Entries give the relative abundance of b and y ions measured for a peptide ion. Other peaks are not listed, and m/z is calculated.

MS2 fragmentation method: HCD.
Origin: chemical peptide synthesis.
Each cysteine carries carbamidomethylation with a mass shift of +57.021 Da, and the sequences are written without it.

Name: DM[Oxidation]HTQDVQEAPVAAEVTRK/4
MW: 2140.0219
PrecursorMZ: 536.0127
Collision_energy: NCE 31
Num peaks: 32
147.113 8 y1
235.141 8 y6 3+
303.214 2 y2
315.121 5 b5 2+
324.194 11 y9 3+
347.873 1 y10 3+
352.208 6 y6 2+
372.634 31 b6 2+
387.727 7 y7 2+
400.129 2 b3
404.262 10 y3
422.169 5 b7 2+
437.261 5 y8 2+
485.788 100 y9 2+
486.198 5 b8 2+
501.176 8 b4
503.330 16 y4
521.306 32 y10 2+
550.719 5 b9 2+
585.828 31 y11 2+
586.238 2 b10 2+
629.235 14 b5
632.373 21 y5
649.857 20 y12 2+
703.410 31 y6
744.262 78 b6
774.447 63 y7
843.330 21 b7
873.515 13 y8
970.568 36 y9
971.389 3 b8
1041.605 7 y10

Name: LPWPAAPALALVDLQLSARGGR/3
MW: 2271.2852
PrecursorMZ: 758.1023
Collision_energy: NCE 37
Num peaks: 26
175.119 5 y1
211.144 31 b2
289.162 3 y3
397.223 10 b3
479.283 17 y9 2+
536.797 2 y10 2+
586.331 5 y11 2+
636.350 1 b6
642.873 5 y12 2+
678.391 10 y13 2+
716.416 2 y7
734.933 8 y14 2+
770.452 6 y15 2+
818.978 61 y16 2+
844.475 2 y8
854.497 20 y17 2+
890.015 17 y18 2+
938.542 100 y19 2+
957.559 15 y9
1031.581 16 y20 2+
1072.586 3 y10
1171.654 3 y11
1200.714 1 b12
1284.738 3 y12
1355.775 2 y13
1636.949 1 y16

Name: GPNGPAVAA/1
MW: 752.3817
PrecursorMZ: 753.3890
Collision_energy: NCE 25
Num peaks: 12
155.081 1 b2
260.160 2 y3
269.124 3 b3
326.146 6 b4
423.199 3 b5
428.250 31 y5
485.272 21 y6
494.236 24 b6
593.304 100 b7
599.315 4 y7
664.341 52 b8
696.367 3 y8

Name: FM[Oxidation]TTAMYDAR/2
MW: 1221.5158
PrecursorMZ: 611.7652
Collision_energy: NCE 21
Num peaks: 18
175.119 1 y1
246.156 21 y2
295.111 47 b2
361.183 4 y3
396.159 12 b3
464.713 2 y8 2+
497.206 4 b4
524.246 13 y4
538.231 12 y9 2+
568.244 5 b5
655.287 18 y5
699.284 3 b6
726.324 22 y6
827.372 25 y7
862.347 2 b7
928.419 100 y8
977.374 7 b8
1075.455 2 y9